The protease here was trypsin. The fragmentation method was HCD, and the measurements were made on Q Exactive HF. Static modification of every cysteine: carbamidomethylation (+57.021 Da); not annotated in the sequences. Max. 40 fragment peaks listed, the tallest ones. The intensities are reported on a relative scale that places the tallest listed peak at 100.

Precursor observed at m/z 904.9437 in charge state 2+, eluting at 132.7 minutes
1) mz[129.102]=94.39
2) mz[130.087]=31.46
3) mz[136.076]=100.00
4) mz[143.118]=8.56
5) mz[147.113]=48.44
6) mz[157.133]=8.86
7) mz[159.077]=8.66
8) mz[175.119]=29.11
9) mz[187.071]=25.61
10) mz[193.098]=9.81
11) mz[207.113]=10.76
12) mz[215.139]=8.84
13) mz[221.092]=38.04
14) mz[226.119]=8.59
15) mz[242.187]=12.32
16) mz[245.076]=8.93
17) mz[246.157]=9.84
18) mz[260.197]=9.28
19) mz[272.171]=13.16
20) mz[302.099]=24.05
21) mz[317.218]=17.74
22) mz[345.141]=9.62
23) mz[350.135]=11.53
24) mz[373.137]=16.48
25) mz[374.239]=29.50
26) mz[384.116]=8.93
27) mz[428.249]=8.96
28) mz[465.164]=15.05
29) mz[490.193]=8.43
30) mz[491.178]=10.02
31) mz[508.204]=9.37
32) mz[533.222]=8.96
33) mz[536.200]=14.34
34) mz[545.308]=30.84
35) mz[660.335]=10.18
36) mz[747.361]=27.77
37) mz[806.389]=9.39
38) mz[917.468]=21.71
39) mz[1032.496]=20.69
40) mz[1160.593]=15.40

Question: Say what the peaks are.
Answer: 147.113 y1, 260.197 y2, 317.218 y3, 374.239 y4, 545.308 y6, 660.335 y7, 747.361 y8, 917.468 y10, 1032.496 y11, 1160.593 y12, 221.092 b2, 350.135 b3, 465.164 b4, 536.200 b5, 129.102 y1-H2O, 130.087 y1-NH3, 242.187 y2-H2O, 193.098 a2, 508.204 a5, 159.077 int. GE-CO, 187.071 int. GE, 245.076 int. ED, 302.099 int. GED, 373.137 int. GEDA, 428.249 int. DALK, 136.076 Imm-Y

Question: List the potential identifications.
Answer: YGEDALKDGISDGNGGLK
Est. probability: 99%
Alternative assignments: none found

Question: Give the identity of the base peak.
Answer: Peak at m/z 136.076, assigned Imm-Y: the immonium ion of tyrosine.